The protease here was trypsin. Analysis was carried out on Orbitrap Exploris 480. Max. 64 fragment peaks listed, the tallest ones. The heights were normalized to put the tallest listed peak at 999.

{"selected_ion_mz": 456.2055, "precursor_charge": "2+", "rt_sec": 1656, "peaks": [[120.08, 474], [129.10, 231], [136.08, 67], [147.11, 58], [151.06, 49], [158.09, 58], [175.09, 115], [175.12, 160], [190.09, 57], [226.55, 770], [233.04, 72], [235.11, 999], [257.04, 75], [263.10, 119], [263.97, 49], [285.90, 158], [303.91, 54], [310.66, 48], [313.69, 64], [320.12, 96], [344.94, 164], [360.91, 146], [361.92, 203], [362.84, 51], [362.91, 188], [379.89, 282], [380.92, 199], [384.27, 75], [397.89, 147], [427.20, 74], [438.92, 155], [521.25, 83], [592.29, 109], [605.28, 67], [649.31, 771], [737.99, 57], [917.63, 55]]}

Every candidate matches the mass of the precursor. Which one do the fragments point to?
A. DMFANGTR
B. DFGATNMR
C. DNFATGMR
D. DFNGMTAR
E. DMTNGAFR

DFGATNMR (B).

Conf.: 95%
Matched peaks:
- 175.12: y1
- 521.25: y4
- 592.29: y5
- 649.31: y6
- 263.10: b2
- 320.12: b3
- 158.09: y1-NH3
- 235.11: a2
- 120.08: Imm-F